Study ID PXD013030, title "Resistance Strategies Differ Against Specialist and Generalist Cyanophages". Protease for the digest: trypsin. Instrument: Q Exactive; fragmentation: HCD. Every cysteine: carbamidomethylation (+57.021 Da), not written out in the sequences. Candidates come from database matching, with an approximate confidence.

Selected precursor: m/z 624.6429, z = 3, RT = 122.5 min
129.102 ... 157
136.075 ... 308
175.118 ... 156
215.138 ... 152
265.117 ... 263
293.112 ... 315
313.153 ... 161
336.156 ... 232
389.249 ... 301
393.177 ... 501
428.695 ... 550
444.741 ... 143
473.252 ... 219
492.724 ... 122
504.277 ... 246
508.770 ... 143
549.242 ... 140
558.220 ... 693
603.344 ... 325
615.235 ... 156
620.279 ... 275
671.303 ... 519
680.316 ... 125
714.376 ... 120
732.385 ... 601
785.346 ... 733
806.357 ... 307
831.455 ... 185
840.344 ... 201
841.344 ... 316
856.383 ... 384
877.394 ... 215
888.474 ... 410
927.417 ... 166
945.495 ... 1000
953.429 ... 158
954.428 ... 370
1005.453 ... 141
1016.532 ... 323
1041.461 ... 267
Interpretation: QQLADDQNQTP[+15.9949]EVTLR (0.25); or something unlisted (0.75)
Precursor neutral mass: 1870.907 Da
Peaks accounted for: 175.118 -> y1; 389.249 -> y3; 831.455 -> y7; 671.303 -> b6; 1041.461 -> b9